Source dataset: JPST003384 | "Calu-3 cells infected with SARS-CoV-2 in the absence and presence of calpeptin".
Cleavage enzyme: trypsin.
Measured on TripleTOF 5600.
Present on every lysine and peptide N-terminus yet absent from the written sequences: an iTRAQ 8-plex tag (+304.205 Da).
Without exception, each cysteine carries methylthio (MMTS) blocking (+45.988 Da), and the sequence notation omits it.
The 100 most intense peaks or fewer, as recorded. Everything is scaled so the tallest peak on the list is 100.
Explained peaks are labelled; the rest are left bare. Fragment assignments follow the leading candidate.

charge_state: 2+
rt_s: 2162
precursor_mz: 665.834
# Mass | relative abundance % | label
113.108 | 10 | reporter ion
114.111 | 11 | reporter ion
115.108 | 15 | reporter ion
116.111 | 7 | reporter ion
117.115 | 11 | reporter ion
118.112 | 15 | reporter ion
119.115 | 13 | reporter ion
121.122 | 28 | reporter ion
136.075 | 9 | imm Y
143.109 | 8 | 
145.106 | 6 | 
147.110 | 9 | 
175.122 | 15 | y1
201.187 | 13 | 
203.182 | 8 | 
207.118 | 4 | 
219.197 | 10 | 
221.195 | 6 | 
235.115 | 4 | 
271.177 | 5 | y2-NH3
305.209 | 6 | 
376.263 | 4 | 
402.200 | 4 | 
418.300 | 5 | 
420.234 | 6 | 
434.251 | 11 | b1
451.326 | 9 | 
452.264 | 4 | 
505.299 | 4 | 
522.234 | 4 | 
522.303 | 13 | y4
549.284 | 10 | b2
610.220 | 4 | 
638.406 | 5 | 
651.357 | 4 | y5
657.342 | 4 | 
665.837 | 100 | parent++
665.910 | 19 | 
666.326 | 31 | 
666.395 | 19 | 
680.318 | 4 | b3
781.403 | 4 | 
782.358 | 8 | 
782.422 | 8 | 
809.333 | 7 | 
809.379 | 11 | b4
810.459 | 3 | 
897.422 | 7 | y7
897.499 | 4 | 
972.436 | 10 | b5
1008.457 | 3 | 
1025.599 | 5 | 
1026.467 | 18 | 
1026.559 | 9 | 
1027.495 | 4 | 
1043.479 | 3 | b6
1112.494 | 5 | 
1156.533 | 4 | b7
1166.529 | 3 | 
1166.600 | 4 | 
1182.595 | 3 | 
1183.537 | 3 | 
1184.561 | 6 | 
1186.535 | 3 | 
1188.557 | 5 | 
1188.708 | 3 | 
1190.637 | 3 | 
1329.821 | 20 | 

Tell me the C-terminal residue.
Arginine [R].

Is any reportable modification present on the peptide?
No, none to report.

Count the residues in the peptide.
Its length is 8 residues.

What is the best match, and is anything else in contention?
EDMEYALR
Match probability: 0.99
Not ruled out: -

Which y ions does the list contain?
y1, y4, y5 and y7.